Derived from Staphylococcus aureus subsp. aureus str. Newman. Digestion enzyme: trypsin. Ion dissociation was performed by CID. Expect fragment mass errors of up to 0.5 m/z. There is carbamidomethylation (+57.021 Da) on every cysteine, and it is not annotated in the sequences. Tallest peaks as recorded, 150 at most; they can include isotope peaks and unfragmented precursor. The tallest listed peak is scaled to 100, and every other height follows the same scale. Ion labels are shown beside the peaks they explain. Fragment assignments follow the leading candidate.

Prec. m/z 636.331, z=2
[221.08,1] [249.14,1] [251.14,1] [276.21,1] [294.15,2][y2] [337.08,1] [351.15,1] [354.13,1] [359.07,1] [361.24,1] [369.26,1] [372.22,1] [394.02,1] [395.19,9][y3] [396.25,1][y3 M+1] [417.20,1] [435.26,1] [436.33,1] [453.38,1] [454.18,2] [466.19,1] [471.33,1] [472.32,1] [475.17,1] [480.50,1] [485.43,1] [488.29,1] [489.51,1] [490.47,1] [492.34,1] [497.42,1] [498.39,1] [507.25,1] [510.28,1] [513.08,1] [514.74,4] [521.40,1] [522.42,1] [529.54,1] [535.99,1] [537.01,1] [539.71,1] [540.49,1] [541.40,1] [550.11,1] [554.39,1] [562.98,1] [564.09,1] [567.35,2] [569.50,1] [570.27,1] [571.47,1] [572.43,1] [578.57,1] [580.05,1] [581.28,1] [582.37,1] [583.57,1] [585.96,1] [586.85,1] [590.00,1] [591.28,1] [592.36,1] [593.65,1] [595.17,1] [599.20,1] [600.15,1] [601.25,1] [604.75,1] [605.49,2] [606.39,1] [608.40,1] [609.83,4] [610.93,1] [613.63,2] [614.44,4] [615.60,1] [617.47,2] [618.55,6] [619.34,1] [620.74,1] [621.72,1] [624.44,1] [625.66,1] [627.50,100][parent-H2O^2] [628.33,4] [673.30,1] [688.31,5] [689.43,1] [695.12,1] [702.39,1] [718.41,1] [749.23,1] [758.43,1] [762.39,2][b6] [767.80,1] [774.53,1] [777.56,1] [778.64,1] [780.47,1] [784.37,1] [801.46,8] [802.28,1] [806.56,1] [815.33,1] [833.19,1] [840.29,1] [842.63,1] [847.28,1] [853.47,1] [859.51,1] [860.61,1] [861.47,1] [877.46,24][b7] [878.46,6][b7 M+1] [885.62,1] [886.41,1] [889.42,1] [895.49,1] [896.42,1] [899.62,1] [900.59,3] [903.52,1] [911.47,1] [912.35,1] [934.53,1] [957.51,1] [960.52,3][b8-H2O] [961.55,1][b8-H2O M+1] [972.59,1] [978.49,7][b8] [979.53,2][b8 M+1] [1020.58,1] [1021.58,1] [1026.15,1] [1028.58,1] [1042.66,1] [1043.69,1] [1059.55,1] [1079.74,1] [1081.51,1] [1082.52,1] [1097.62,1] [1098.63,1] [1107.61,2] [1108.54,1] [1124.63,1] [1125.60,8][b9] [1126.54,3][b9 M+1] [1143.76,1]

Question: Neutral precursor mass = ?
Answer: A neutral mass of 1270.647 Da follows from (m/z − 1.00728) × 2.

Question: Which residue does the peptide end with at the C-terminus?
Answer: Residue: lysine (K).

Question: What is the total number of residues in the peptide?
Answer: 10 residues in total.

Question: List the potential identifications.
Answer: VLRETYDTFK
Confidence: 90%
Not ruled out: none

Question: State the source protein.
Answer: 4-hydroxy-tetrahydrodipicolinate synthase (dapA, A6QGU6), residues 281 to 290.

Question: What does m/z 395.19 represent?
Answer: The signal at m/z 395.19 is annotated y3: the last 3 residues (TFK), charge 1+.

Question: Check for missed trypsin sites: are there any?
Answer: 1, located after R3.